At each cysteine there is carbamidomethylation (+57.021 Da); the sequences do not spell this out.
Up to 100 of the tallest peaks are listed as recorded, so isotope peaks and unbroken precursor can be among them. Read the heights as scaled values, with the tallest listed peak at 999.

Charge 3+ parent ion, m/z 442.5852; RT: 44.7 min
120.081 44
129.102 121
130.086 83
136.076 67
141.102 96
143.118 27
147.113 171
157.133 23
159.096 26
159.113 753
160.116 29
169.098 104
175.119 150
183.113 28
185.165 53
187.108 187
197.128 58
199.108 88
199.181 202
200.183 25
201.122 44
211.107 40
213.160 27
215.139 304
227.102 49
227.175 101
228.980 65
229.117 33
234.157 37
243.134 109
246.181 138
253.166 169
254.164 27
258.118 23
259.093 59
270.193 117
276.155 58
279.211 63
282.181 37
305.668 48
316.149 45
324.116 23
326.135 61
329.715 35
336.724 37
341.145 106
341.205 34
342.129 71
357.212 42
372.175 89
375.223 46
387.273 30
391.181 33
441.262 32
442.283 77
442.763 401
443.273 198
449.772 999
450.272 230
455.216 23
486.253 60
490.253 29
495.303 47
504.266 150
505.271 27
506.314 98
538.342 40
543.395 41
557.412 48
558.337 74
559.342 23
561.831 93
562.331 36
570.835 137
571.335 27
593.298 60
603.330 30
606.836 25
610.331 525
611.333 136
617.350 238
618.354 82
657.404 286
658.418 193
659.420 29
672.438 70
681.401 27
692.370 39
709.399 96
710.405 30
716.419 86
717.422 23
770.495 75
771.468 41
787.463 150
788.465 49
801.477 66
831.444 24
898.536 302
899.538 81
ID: IRPQDVLEEVK
Confidence: 99%
Competing matches: nothing close
Modifications: none | Monoisotopic mass: 1324.7351 Da | Error: -1.0 ppm | Matched intensity: 29% | Backbone bonds with an ion: 9 of 10 | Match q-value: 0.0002 | Residues whose order the peaks leave open: P3-Q4
Ion assignments: 610.331 (b5); 617.350 (y5); 147.113 (y1); 253.166 (b2-NH3); 175.119 (b3-H2O(2+)); 504.266 (y4); 246.181 (y2); 611.333 (b5 isotope); 129.102 (y1-H2O); 270.193 (b2); 341.145 (int. PQD); 709.399 (b6); 372.175 (int. LEE); 716.419 (y6); 130.086 (y1-NH3); 618.354 (y5 isotope); 593.298 (b5-NH3); 486.253 (y4-H2O); 305.668 (b5(2+)); 495.303 (b4); 375.223 (y3); 357.212 (y3-H2O); 692.370 (b6-NH3); 710.405 (b6 isotope); 505.271 (y4 isotope); 681.401 (a6); 606.836 (y10(2+)); 831.444 (y7); 717.422 (y6 isotope)

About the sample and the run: Sample details: organism: Metallosphaera javensis; material: whole cells; treatment: none (host monoculture). Digested with trypsin. Which instrument and fragmentation? Orbitrap Exploris 480 and HCD.